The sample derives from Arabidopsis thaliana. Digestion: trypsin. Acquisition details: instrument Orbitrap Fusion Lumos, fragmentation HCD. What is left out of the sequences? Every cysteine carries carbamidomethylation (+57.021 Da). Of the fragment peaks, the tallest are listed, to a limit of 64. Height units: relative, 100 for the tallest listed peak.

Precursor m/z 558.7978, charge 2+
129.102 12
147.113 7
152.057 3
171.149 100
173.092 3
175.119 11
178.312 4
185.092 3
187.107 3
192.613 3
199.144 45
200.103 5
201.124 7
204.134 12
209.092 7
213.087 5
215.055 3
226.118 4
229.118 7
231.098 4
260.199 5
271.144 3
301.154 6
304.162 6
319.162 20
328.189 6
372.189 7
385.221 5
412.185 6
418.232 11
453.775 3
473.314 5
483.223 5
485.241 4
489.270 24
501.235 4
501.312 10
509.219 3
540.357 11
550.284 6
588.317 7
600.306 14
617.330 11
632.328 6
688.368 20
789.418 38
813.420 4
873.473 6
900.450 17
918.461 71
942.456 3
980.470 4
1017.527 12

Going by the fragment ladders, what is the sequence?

At charge 2+, a precursor m/z of 558.7978 gives a neutral mass of 1115.581 Da.

y ions read from the C-terminal end; the starting point is water plus a proton (19.018):
y1 147.113: +128.095 = K
y2 204.134: +57.021 = G
y3 319.162: +115.028 = D
y4 418.232: +99.070 = V
y5 489.270: +71.038 = A
y6 617.330: +128.060 = Q
y7 688.368: +71.038 = A
y8 789.418: +101.050 = T
y9 918.461: +129.043 = E
y10 1017.527: +99.066 = V
Beyond the last y ion, up to the whole peptide (MH+): 99.06 = V

b ions read from the N-terminal end; the starting point is a proton (1.007):
b2 199.144: +198.137 = a gap consistent with V + V
b3 328.189: +129.045 = E

VVETAQAVDGK is the matched peptide, and its calculated mass is 1115.582 Da.

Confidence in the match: 99%
Labelled peaks:
- y1, 147.11
- y2, 204.13
- y3, 319.16
- y4, 418.23
- y5, 489.27
- y6, 617.33
- y7, 688.37
- y8, 789.42
- y9, 918.46
- y10, 1017.53
- b2, 199.14
- b3, 328.19
- y1-H2O, 129.10
- y2-NH3, 187.11
- y3-H2O, 301.15
- y6-NH3, 600.31
- y9-H2O, 900.45
- a2, 171.15
- parent-NH3(2+), 550.28
- internal TA, 173.09
- internal AQ, 200.10
- internal VE-CO, 201.12
- internal ET-H2O, 213.09
- internal VE, 229.12
- internal ET, 231.10
- internal AQA, 271.14
- internal TAQA, 372.19